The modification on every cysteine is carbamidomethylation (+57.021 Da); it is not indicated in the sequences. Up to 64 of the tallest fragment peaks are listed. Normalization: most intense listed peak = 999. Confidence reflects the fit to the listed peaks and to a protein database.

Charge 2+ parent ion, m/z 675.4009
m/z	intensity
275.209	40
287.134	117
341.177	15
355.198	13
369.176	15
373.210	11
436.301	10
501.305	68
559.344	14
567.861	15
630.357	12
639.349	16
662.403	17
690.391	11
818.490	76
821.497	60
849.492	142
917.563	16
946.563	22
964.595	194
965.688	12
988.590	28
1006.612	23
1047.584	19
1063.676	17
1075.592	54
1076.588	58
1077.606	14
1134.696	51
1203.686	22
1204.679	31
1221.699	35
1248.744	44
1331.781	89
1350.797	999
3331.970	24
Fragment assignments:
y2 275.209
b3 287.134
PEK internal 355.198
b4-NH3 369.176
y4 501.305
y10-NH3++ 559.344
y10++ 567.861
b6 639.349
PRPIPE internal 690.391
a8 821.497
b8 849.492
b9 946.563
y8 964.595
y9 1063.676
b10 1075.592
b10 isotope 1076.588
y10 1134.696
b11 1203.686
b11 isotope 1204.679
y11 1248.744
Peptide matches:
- TNAVPRPIPEKK (0.99)
Molecular formula: C60H104N18O17
Bond coverage: 9 of 11
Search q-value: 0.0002
Residues the ladder does not order: P5-R6, P7-I8

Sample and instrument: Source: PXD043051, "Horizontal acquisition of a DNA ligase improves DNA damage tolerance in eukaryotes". Taxon: Adineta vaga. Conditions of this sample: material: whole animal soluble protein extract. Protein digestion was performed with trypsin. The mass spectrometer was timsTOF Pro.